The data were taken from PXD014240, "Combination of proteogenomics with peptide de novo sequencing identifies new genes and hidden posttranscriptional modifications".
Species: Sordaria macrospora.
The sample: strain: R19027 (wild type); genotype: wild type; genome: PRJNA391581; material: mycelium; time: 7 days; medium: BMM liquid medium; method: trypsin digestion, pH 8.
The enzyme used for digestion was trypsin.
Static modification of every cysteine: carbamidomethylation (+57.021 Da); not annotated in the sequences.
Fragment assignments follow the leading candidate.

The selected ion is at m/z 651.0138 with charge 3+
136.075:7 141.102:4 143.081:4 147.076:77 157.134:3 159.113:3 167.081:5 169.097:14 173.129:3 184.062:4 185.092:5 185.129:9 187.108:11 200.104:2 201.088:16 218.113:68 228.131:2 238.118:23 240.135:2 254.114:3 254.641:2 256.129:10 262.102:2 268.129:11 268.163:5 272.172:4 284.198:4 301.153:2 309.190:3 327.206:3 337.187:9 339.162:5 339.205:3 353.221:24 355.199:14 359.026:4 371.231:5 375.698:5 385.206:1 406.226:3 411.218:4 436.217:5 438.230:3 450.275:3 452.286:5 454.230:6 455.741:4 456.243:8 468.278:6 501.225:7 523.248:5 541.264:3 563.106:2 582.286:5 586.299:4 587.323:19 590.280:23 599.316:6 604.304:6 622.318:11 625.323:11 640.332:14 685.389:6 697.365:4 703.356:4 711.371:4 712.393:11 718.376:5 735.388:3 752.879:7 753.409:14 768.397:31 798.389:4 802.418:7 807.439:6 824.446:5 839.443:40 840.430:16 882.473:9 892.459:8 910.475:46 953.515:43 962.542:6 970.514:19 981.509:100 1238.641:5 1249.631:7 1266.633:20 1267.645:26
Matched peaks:
141.102 internal AP-CO
143.081 internal AA
147.076 y1
157.134 internal IA-CO
159.113 internal SV-CO
167.081 internal PS-H2O
169.097 internal AP
185.092 internal PS
185.129 internal IA
187.108 internal SV
200.104 y2-H2O
201.088 y2-NH3
218.113 y2
238.118 internal APS-H2O
240.135 internal AAP
256.129 internal APS
284.198 internal VIA
301.153 internal SAAA
355.199 internal PASV
371.231 internal ASVI
375.698 b8-H2O(2+)
411.218 b9-H2O(2+)
454.230 internal PSTPA
455.741 b10(2+)
468.278 internal PASVI
541.264 internal PSTPAS
685.389 y7
697.365 b7
752.879 b17-NH3(2+)
768.397 b8
802.418 b18-NH3(2+)
839.443 b9
882.473 a10
892.459 b10-H2O
910.475 b10
953.515 a11
970.514 y10
981.509 b11
1238.641 a14
1249.631 b14-NH3
1266.633 b14
1267.645 b14+i
Proposed peptide: LREGPGSAAAAPSTPASVIAQ (0.90)
Modifications: none
Calculated monoisotopic mass: 1950.0171 Da
Precursor error: +1.3 ppm
Matched intensity: 69%
Backbone bonds with an ion: 8 of 20
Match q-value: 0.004
Source protein: Fimbrin (SMACR_06170, A0A8S8ZRL9)
Residues: 83-103
Species: Sordaria macrospora
Precursor neutral mass: 1950.020 Da
Cleavage: one end was not made by the enzyme
Residues whose order the peaks leave open: L1-S7, P12-T14, P15-I19